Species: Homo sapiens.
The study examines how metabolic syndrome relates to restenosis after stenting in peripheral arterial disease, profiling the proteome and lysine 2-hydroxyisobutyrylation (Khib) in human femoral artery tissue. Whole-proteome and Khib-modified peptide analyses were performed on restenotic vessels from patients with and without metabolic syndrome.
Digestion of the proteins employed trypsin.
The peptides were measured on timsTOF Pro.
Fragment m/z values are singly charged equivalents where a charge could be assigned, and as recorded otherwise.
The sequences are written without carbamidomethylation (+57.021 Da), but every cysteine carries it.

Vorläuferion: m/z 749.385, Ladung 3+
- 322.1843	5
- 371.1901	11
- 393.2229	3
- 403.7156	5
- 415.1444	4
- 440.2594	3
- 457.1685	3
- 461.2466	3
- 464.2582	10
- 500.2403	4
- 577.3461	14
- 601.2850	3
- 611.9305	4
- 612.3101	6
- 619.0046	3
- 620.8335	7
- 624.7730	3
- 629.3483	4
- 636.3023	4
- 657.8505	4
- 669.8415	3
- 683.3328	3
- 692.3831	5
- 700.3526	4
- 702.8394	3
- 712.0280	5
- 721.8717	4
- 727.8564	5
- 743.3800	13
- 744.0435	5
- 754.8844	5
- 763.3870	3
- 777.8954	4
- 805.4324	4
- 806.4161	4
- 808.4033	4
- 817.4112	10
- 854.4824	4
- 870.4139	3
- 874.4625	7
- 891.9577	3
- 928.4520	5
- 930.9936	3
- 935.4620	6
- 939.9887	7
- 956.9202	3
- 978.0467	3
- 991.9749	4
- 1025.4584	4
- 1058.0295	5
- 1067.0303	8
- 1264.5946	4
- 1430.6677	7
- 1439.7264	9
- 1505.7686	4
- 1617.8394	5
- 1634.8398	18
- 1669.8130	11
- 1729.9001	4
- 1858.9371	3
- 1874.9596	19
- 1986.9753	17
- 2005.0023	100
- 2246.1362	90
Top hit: LQEEIQLKEEAENN[Deamidated]LAAFR
Posterior probability: 0.98
Runners-up: none
Cleavages seen: 16 of 18
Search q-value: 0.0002
Protein match: Desmin (DES, P17661)
Residues: 194-212
Taxon: Homo sapiens
Order not fixed by the main ion series: F18-R19
Fragment ions: 322.18 [y2+], 371.19 [b3+], 393.22 [y3+], 403.72 [y7++], 464.26 [y4+], 500.24 [b4+], 577.35 [y5+], 612.31 [b10-NH3++], 620.83 [b10++], 692.38 [y6+], 743.38 [precursor-H2O+++], 777.90 [b13++], 806.42 [y7+], 808.40 [y14-H2O++], 817.41 [y14++], 854.48 [b7+], 891.96 [b15++], 935.46 [y8+], 1058.03 [y18-H2O++], 1067.03 [y18++], 1264.59 [y11+], 1505.77 [y13+], 1669.81 [b14+], 1729.90 [y15-NH3+], 1858.94 [y16-NH3+], 1986.98 [y17-H2O+], 2005.00 [y17+], 2246.14 [precursor+]